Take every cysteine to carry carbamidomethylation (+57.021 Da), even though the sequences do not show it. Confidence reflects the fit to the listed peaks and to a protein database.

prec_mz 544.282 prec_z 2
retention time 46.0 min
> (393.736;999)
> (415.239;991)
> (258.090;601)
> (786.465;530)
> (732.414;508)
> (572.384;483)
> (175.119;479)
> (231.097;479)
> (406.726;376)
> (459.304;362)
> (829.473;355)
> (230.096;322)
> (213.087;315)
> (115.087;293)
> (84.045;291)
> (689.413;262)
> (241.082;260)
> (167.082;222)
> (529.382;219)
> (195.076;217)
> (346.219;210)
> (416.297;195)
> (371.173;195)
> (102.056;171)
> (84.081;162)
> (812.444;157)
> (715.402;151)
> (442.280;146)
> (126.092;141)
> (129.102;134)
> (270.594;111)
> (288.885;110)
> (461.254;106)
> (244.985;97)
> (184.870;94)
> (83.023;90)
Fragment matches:
mz,ion
415.239,y6(2+)
258.090,internal PC
732.414,y5
572.384,y4
175.119,y1
231.097,a2
406.726,y6-NH3(2+)
459.304,y3
829.473,y6
230.096,internal PC-CO
84.045,imm E-H2O
241.082,b2-H2O
346.219,y2
371.173,internal PCL
102.056,a1
812.444,y6-NH3
442.280,y3-NH3
Sequences that fit:
  EEPCLLK[Carbamyl]R: 90%
PTMs: carbamylation on K7 | Monoisotopic mass: 1086.5492 Da | Matched intensity: 59% | Bond coverage: 6 of 7 | Residues whose order the peaks leave open: none

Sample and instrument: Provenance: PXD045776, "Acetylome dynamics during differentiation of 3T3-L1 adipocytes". The specimen is from Mus musculus. Recorded for this sample: strain: 3T3-L1; material: differentiating adipocyte cells; extract: acetyl-lysine peptide immunoaffinity enrichment. The peptides result from digestion with trypsin. Measurements were performed with Q Exactive HF as the instrument.